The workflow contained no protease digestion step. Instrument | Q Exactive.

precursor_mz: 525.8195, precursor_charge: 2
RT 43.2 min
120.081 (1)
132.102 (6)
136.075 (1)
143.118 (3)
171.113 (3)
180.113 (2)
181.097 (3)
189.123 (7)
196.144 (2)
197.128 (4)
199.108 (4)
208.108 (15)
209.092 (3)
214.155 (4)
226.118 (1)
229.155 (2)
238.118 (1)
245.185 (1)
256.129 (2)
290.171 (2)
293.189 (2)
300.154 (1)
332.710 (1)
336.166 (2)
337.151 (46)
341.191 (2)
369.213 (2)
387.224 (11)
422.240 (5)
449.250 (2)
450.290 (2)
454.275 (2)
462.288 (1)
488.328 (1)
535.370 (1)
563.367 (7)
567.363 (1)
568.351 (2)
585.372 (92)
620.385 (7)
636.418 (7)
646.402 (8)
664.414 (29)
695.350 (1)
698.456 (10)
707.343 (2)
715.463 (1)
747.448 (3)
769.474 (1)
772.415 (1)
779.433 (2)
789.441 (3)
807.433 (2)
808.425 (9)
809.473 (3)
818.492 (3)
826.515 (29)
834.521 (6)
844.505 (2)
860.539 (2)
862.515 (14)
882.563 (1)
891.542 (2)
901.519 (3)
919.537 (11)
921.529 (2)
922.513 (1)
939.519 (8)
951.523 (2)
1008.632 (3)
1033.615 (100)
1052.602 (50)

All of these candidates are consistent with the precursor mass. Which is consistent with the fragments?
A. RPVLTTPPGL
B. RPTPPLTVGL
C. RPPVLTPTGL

C

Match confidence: 0.99
Identified fragments: 132.102 y1, 171.113 y2-H2O, 189.123 y2, 290.171 y3, 332.710 b6²⁺, 369.213 y4-H2O, 387.224 y4, 535.370 a5, 563.367 b5, 636.418 a6, 646.402 b6-H2O, 664.414 b6, 834.521 a8, 844.505 b8-H2O, 862.515 b8, 891.542 a9, 901.519 b9-H2O, 919.537 b9